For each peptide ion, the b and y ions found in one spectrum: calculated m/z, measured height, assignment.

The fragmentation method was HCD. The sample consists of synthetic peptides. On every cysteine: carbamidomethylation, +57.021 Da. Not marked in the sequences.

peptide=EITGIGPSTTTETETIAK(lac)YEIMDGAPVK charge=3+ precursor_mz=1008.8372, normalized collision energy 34
1. 147.1128  7163 (y1)
2. 243.1339  2246 (b2)
3. 246.1812  1140 (y2)
4. 343.2340  9775 (y3)
5. 401.2031  2150 (b4)
6. 414.2711  1454 (y4)
7. 471.2926  3772 (y5)
8. 514.2871  5537 (b5)
9. 586.3195  2367 (y6)
10. 959.4866  2056 (y9)
11. 1034.5114  6875 (y18^2)
12. 1058.5364  6631 (b11)
13. 1122.5499  1505 (y10)
14. 1187.5790  10000 (b12)

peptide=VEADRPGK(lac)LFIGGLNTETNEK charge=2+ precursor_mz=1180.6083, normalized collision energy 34
1. 147.1128  5923 (y1)
2. 229.1183  2439 (b2)
3. 276.1554  3921 (y2)
4. 390.1983  5327 (y3)
5. 491.2460  10000 (y4)
6. 571.2834  4390 (b5)
7. 721.3363  2725 (y6)
8. 973.5207  3562 (y17^2)
9. 1062.5062  3438 (y10)
10. 1185.6262  3960 (b10)
11. 1298.7103  6431 (b11)
12. 1525.8373  5742 (b14)

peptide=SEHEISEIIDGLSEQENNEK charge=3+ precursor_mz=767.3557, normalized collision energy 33
1. 147.1128  2357 (y1)
2. 217.0819  2917 (b2)
3. 276.1554  917 (y2)
4. 354.1408  1587 (b3)
5. 390.1983  2371 (y3)
6. 463.2167  779 (b8^2)
7. 483.1834  5483 (b4)
8. 504.2412  2798 (y4)
9. 596.2675  4165 (b5)
10. 605.7830  615 (b11^2)
11. 633.2839  3860 (y5)
12. 683.2995  1218 (b6)
13. 761.3424  4004 (y6)
14. 812.3421  8774 (b7)
15. 834.3916  999 (b15^2)
16. 890.3850  2983 (y7)
17. 925.4261  9106 (b8)
18. 977.4171  10000 (y8)
19. 1038.5103  1862 (b9)
20. 1090.5011  737 (y9)
21. 1147.5226  2003 (y10)
22. 1210.5586  3677 (b11)
23. 1262.5496  2462 (y11)

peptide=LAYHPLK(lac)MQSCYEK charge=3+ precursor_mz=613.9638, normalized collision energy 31
1. 147.1128  10000 (y1)
2. 185.1284  3965 (b2)
3. 276.1554  2366 (y2)
4. 343.6443  86 (y5^2)
5. 348.1918  306 (b3)
6. 348.1974  306 (b6^2)
7. 407.6736  377 (y6^2)
8. 439.2187  3286 (y3)
9. 448.2554  2316 (b7^2)
10. 485.2507  3999 (b4)
11. 599.2494  1084 (y4)
12. 621.3210  177 (b10^2)
13. 695.3875  3606 (b6)
14. 746.8498  92 (y11^2)
15. 895.5036  4368 (b7)
16. 1154.6027  205 (b9)

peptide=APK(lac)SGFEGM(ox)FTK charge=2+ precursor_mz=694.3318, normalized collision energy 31
1. 147.1128  4324 (y1)
2. 169.0972  3245 (b2)
3. 248.1605  1043 (y2)
4. 369.2133  10000 (b3)
5. 395.2289  3032 (y3)
6. 423.7032  588 (b8^2)
7. 456.2453  1953 (b4)
8. 497.2209  988 (b9^2)
9. 510.2288  231 (y9^2)
10. 513.2667  568 (b5)
11. 542.2643  920 (y4)
12. 599.2858  1481 (y5)
13. 610.2868  508 (y10^2)
14. 621.2790  109 (b11^2)
15. 658.8132  7119 (y11^2)
16. 660.3351  49 (b6)
17. 728.3284  2002 (y6)
18. 789.3777  518 (b7)
19. 875.3968  412 (y7)
20. 932.4182  2786 (y8)
21. 993.4346  228 (b9)
22. 1019.4503  5127 (y9)
23. 1140.5031  115 (b10)
24. 1219.5664  1584 (y10)

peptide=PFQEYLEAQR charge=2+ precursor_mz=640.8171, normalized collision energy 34
1. 175.1190  3923 (y1)
2. 245.1284  4429 (b2)
3. 303.1775  637 (y2)
4. 373.1870  2214 (b3)
5. 374.2146  2729 (y3)
6. 502.2296  1273 (b4)
7. 503.2572  2493 (y4)
8. 616.3413  3389 (y5)
9. 665.2930  524 (b5)
10. 779.4046  7588 (y6)
11. 908.4472  7383 (y7)
12. 1036.5059  10000 (y8)
13. 1183.5742  6265 (y9)

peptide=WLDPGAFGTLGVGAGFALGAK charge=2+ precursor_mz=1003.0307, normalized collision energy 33
1. 147.1128  2075 (y1)
2. 218.1499  934 (y2)
3. 275.1714  4951 (y3)
4. 300.1707  1007 (b2)
5. 388.2554  4011 (y4)
6. 415.1976  2220 (b3)
7. 459.2926  3301 (y5)
8. 569.2719  268 (b5)
9. 606.3610  1616 (y6)
10. 640.3090  1372 (b6)
11. 663.3824  3728 (y7)
12. 734.4196  2012 (y8)
13. 787.3774  676 (b7)
14. 791.4410  10000 (y9)
15. 795.9355  1969 (y18^2)
16. 853.4490  356 (y19^2)
17. 890.5094  2122 (y10)
18. 945.4465  309 (b9)
19. 947.5309  9873 (y11)
20. 1060.6150  3733 (y12)
21. 1115.5520  561 (b11)
22. 1161.6626  1781 (y13)
23. 1218.6841  6011 (y14)
24. 1365.7526  4050 (y15)
25. 1436.7897  762 (y16)
26. 1493.8110  1226 (y17)
27. 1590.8639  2477 (y18)
28. 1705.8907  475 (y19)

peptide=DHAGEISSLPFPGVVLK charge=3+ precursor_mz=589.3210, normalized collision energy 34
1. 147.1128  1075 (y1)
2. 253.0931  2137 (b2)
3. 260.1969  517 (y2)
4. 306.7076  627 (y6^2)
5. 324.1302  1693 (b3)
6. 359.2653  814 (y3)
7. 380.2418  138 (y7^2)
8. 381.1517  349 (b4)
9. 428.7682  751 (y8^2)
10. 510.1943  5767 (b5)
11. 515.3552  587 (y5)
12. 612.4079  10000 (y6)
13. 623.2784  3501 (b6)
14. 710.3104  925 (b7)
15. 759.4763  1267 (y7)
16. 797.3424  2002 (b8)
17. 856.5291  7349 (y8)
18. 910.4265  670 (b9)
19. 969.6132  231 (y9)
20. 1056.6451  203 (y10)
21. 1143.6772  137 (y11)

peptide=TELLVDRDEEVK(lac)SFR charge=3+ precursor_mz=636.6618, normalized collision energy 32
1. 175.1190  1290 (y1)
2. 231.0975  7114 (b2)
3. 305.1714  49 (y4^2)
4. 322.1874  306 (y2)
5. 344.1816  2181 (b3)
6. 354.7056  152 (y5^2)
7. 409.2194  970 (y3)
8. 457.2657  163 (b4)
9. 600.7908  79 (b10^2)
10. 609.3355  1098 (y4)
11. 619.3122  1772 (y9^2)
12. 650.3250  129 (b11^2)
13. 676.8257  1205 (y10^2)
14. 708.4039  456 (y5)
15. 726.3599  3872 (y11^2)
16. 782.9019  7031 (y12^2)
17. 827.4622  280 (b7)
18. 837.4465  134 (y6)
19. 839.4440  10000 (y13^2)
20. 903.9653  875 (y14^2)
21. 966.4891  223 (y7)
22. 1071.5317  372 (b9)
23. 1081.5160  218 (y8)
24. 1200.5742  286 (b10)

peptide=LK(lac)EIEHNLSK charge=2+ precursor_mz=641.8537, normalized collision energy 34
1. 147.1128  3474 (y1)
2. 234.1448  2812 (y2)
3. 314.2074  5815 (b2)
4. 347.2289  3088 (y3)
5. 411.7214  454 (b6^2)
6. 443.2500  4075 (b3)
7. 461.2718  1761 (y4)
8. 468.7429  1378 (b7^2)
9. 585.3117  4834 (y9^2)
10. 598.3307  3657 (y5)
11. 727.3734  3240 (y6)
12. 822.4356  556 (b6)
13. 840.4574  4456 (y7)
14. 936.4785  2390 (b7)
15. 969.5000  10000 (y8)
16. 1049.5626  432 (b8)
17. 1169.6161  1842 (y9)

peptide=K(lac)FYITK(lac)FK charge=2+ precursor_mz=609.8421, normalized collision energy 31
1. 147.1128  2910 (y1)
2. 294.1812  2440 (y2)
3. 348.1918  3716 (b2)
4. 436.2498  376 (y6^2)
5. 494.2973  2209 (y3)
6. 511.2551  4060 (b3)
7. 595.3450  5161 (y4)
8. 624.3392  206 (b4)
9. 708.4291  3064 (y5)
10. 725.3868  1124 (b5)
11. 871.4924  10000 (y6)
12. 1018.5608  2710 (y7)

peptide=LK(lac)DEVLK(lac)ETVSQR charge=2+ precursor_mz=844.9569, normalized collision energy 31
1. 175.1190  9297 (y1)
2. 303.1775  1821 (y2)
3. 314.2074  10000 (b2)
4. 390.2096  3618 (y3)
5. 429.2344  7324 (b3)
6. 460.2458  753 (y7^2)
7. 489.2780  1041 (y4)
8. 558.2770  3049 (b4)
9. 657.3454  3167 (b5)
10. 719.3682  3857 (y6)
11. 919.4843  7217 (y7)
12. 970.5455  1595 (b7)
13. 1032.5684  8677 (y8)
14. 1131.6368  2881 (y9)
15. 1260.6794  3445 (y10)
16. 1375.7063  3145 (y11)
17. 1575.8224  503 (y12)

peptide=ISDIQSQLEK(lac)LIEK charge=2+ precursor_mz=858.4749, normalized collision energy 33
1. 147.1128  2118 (y1)
2. 201.1234  4189 (b2)
3. 276.1554  1879 (y2)
4. 316.1503  10000 (b3)
5. 389.2395  2123 (y3)
6. 429.2344  1254 (b4)
7. 502.3235  2473 (y4)
8. 557.2930  491 (b5)
9. 644.3250  157 (b6)
10. 702.4396  2932 (y5)
11. 772.3835  374 (b7)
12. 785.4222  156 (b13^2)
13. 831.4822  3164 (y6)
14. 885.4677  328 (b8)
15. 944.5663  3359 (y7)
16. 1014.5102  389 (b9)
17. 1072.6249  2045 (y8)
18. 1159.6569  8462 (y9)
19. 1214.6263  375 (b10)
20. 1287.7155  4109 (y10)
21. 1400.7996  536 (y11)
22. 1515.8264  748 (y12)
23. 1602.8585  568 (y13)

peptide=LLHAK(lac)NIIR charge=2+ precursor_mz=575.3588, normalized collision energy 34
1. 175.1190  3042 (y1)
2. 227.1754  344 (b2)
3. 288.2030  1182 (y2)
4. 364.2343  1542 (b3)
5. 401.2871  181 (y3)
6. 435.2714  297 (b4)
7. 462.2747  10000 (y7^2)
8. 515.3300  615 (y4)
9. 518.8167  858 (y8^2)
10. 715.4461  2397 (y5)
11. 749.4304  251 (b6)
12. 786.4832  6450 (y6)
13. 923.5421  2671 (y7)